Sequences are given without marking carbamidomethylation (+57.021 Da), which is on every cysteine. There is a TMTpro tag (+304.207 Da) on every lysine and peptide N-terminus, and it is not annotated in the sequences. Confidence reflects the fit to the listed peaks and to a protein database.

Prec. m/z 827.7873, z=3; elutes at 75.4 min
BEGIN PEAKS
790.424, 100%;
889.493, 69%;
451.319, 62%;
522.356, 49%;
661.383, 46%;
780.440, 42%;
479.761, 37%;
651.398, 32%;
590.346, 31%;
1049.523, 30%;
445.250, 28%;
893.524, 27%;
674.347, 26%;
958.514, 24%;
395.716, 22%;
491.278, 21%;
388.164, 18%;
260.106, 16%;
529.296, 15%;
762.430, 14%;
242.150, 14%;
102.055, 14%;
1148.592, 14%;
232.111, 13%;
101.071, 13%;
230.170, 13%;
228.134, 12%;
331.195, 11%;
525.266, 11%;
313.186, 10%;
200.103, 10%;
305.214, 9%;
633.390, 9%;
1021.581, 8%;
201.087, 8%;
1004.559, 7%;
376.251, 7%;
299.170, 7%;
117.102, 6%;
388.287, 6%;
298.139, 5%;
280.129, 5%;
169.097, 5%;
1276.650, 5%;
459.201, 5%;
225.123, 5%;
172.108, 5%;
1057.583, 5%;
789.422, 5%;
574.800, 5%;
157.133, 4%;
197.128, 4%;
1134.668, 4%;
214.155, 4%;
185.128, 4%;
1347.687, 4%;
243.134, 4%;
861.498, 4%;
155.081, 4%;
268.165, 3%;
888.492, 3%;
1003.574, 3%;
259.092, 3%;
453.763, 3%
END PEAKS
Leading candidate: ADVAEVCVQALQLEEAK - near certain, 99%
Modified residues: only the fixed ones
Molecular formula: C95[13C]14H183N23[15N]4O35S
Theoretical neutral mass: 2480.3442 Da
Mass error: -1.7 ppm
Intensity explained: 76%
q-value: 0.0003
Precursor neutral mass: 2480.340 Da
Residues whose order the peaks leave open: none
Peak annotations: 790.42 is b5, 889.49 is b6, 451.32 is y1, 522.36 is y2, 661.38 is b4, 780.44 is y4, 651.40 is y3, 590.35 is b3, 1049.52 is b7, 893.52 is y5, 491.28 is b2, 388.16 is internal CVQ, 260.11 is internal VC, 762.43 is y4-H2O, 242.15 is internal LQ, 102.06 is immonium E, 1148.59 is b8, 232.11 is internal VC-CO, 101.07 is immonium Q, 228.13 is internal VQ, 313.19 is internal QAL, 200.10 is internal QA, 305.21 is cleaved tag, 633.39 is y3-H2O, 1021.58 is y6, 201.09 is internal AE, 1004.56 is y6-NH3, 376.25 is b1, 299.17 is internal VQA, 1276.65 is b9, 459.20 is internal CVQA, 225.12 is internal LE-H2O, 172.11 is internal QA-CO, 157.13 is internal AL-CO, 1134.67 is y7, 214.16 is internal LQ-CO, 185.13 is internal AL, 1347.69 is b10, 243.13 is internal LE, 861.50 is a6, 1003.57 is y6-H2O, 259.09 is internal EE

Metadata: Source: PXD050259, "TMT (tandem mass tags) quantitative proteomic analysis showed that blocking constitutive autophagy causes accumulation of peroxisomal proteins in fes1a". Origin (species): Arabidopsis thaliana. Digest: trypsin. How were the spectra acquired? On Q Exactive HF, using HCD.